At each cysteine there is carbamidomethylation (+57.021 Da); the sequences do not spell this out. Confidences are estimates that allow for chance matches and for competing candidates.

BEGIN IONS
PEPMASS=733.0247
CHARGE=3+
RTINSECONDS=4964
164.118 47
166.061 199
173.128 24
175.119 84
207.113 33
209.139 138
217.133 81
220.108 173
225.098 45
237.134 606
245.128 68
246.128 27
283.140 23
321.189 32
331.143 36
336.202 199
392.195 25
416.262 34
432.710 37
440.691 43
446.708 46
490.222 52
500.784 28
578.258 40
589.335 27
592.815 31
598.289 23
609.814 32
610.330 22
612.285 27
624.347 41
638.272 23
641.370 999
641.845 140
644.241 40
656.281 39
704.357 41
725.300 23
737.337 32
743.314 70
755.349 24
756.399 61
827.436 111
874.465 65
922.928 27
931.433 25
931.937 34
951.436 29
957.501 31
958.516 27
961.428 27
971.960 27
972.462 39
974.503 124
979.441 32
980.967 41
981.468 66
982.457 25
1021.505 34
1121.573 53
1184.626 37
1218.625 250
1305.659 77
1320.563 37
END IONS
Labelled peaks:
175.119,y1
416.262,y4
641.370,y6
321.189,y6^2+
756.399,y7
827.436,y8
974.503,y9
1121.573,y10
1218.625,y11
609.814,y11^2+
1305.659,y12
931.433,y17^2+
980.967,y18^2+
237.134,b2
336.202,b3
755.349,b7
446.708,b8^2+
979.441,b9
490.222,b9^2+
612.285,b11^2+
624.347,y6-17
922.928,y17-17^2+
971.960,y18-18^2+
972.462,y18-17^2+
737.337,b7-18
961.428,b9-18
209.139,a2
217.133,PF-28 internal
225.098,SH internal
245.128,PF internal
283.140,PQG internal
392.195,PFF internal
578.258,PFFAD internal
931.937,y17^2+ 13C
981.468,y18^2+ 13C
Best match: VHVMNSSHSPFFADPQGLAR [firm, 99%]
PTMs: none
Error: -0.5 ppm
Matched intensity: 72%
Source protein: Esterase EstC, putative (SPOA0433, Q5LKE8)
Species: Ruegeria pomeroyi
Order not shown by the fragments: V1-H2, M4-S7, P15-Q16, G17-A19

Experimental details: Species in the dataset: Alteromonas macleodii and Ruegeria pomeroyi DSS-3. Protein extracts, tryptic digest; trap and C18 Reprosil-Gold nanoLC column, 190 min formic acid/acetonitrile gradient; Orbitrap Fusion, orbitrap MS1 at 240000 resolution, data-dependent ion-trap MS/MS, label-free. Sample details: strain: DSS-3; material: cells; medium: acetate. Proteolytic enzyme: trypsin. Data were collected on Orbitrap Fusion.